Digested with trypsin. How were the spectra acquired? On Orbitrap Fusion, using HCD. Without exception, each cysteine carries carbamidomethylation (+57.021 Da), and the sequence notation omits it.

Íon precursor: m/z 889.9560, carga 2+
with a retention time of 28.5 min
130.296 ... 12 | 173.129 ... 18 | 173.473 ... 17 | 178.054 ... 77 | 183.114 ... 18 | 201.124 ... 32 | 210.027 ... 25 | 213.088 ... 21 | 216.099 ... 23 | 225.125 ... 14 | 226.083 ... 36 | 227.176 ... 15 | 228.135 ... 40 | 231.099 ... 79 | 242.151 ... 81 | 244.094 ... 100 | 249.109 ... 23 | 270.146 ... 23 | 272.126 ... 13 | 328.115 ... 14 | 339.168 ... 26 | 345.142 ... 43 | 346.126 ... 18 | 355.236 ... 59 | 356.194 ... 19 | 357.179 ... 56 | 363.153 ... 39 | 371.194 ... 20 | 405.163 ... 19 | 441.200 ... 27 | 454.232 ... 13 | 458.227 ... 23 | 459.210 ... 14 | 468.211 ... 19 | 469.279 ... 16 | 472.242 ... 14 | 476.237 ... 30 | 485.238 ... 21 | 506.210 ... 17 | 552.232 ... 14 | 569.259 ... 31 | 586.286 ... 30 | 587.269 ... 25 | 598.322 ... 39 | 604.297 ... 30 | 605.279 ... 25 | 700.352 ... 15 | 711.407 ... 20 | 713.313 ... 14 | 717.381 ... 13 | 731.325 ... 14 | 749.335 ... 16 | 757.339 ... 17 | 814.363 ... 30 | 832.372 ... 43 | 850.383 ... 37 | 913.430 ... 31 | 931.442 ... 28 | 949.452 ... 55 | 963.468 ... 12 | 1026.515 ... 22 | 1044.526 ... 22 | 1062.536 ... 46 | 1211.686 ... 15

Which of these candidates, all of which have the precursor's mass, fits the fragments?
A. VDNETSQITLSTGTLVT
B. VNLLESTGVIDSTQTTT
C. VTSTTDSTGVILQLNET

Candidate C.

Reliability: secure
Annotation: {"173.129": "a2", "183.114": "b2-H2O", "201.124": "b2", "216.099": "int NE-CO", "226.083": "int NE-H2O", "227.176": "int IL", "228.135": "int LN", "231.099": "y2-H2O", "242.151": "int LQ", "244.094": "int NE", "249.109": "y2", "270.146": "b3-H2O", "339.168": "int LNE-H2O", "345.142": "y3-H2O", "346.126": "y3-NH3", "355.236": "int ILQ", "356.194": "int QLN", "357.179": "int LNE", "363.153": "y3", "371.194": "b4-H2O", "405.163": "int STTD", "458.227": "y4-H2O", "459.210": "y4-NH3", "469.279": "int LQLN", "472.242": "b5-H2O", "476.237": "y4", "485.238": "int QLNE", "586.286": "y5-H2O", "587.269": "b6-H2O", "604.297": "y5", "605.279": "b6", "700.352": "y6-NH3", "717.381": "y6", "832.372": "b9-H2O", "850.383": "b9", "931.442": "b10-H2O", "949.452": "b10", "1044.526": "b11-H2O", "1062.536": "b11"}